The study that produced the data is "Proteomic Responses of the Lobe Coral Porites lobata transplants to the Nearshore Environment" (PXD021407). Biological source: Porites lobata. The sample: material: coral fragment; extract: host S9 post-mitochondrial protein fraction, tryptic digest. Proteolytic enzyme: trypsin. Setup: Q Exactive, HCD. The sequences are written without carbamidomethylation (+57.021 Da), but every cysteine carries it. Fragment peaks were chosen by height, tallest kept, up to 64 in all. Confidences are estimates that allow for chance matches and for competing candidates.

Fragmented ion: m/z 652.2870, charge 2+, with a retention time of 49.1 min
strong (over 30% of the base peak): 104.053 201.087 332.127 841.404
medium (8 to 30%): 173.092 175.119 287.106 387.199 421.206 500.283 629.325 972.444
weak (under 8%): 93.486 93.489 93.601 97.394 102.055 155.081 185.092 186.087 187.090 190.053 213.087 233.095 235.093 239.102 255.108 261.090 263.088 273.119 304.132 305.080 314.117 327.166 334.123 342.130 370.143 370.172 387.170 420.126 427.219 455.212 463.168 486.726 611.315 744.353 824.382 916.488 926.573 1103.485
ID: AEMMPDELPDR
Est. probability: 0.99
Mods: none | Elemental formula: C53H86N14O20S2 | Calculated mass: 1302.5584 Da | Precursor error: +0.8 ppm | Bond coverage: 8 of 10 | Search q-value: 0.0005 | Protein's organism: Porites lobata | Residues whose order the peaks leave open: A1-E2, P9-D10
Ions assigned:
102.06  imm E
104.05  imm M
173.09  a2+
175.12  y1+
185.09  int PD-CO
201.09  b2+
213.09  int PD
233.10  int EM-CO
235.09  int MM-CO
261.09  int EM
263.09  int MM
273.12  y2-NH3+
304.13  a3+
314.12  b3-H2O+
332.13  b3+
342.13  int PDE
370.17  y3-NH3+
387.20  y3+
421.21  y7++
455.21  int PDEL
463.17  b4+
486.73  y8++
500.28  y4+
611.32  y5-H2O+
629.33  y5+
744.35  y6+
824.38  y7-NH3+
841.40  y7+
972.44  y8+
1103.49  y9+